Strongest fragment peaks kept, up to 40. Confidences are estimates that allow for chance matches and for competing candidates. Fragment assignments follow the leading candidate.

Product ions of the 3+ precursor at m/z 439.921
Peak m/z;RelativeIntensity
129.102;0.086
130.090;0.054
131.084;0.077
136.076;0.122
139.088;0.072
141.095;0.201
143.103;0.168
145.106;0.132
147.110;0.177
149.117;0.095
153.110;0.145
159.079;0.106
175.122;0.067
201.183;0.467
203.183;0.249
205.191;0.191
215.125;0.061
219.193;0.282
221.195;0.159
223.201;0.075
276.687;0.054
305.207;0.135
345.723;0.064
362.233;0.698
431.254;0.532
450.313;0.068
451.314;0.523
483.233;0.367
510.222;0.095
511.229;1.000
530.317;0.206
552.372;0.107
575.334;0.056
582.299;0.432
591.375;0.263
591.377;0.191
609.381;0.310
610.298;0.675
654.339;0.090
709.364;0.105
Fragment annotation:
451.314 y1 +K[+304.2054]
552.372 y2 +T
276.687 y2^2
609.381 y3 +G
362.233 b1 +[+304.2054]-G
511.229 b2 +C[+45.9877]
610.298 b3 +V
709.364 b4 +V
591.377 y3-H2O
345.723 y4-H2O^2
483.233 a2
582.299 a3
Candidates:
1. [+304.2054]-GC[+45.9877]VVGTK[+304.2054] (almost certain, 99%)
Chemical formula: C42[13C]14H100N14[15N]2O15S2
Share of listed intensity explained: 51%
Cleavages seen: 6 of 6
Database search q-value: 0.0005
Protein match: Large ribosomal subunit protein uL3 (RPL3, P39023)
Position in protein: 335-341
Organism: Homo sapiens
Observed mass: 1316.741 Da

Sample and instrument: The sample comes from Homo sapiens. Recorded for this sample: strain: Calu-3; material: cells. Proteins were digested with trypsin. Instrument: TripleTOF 5600.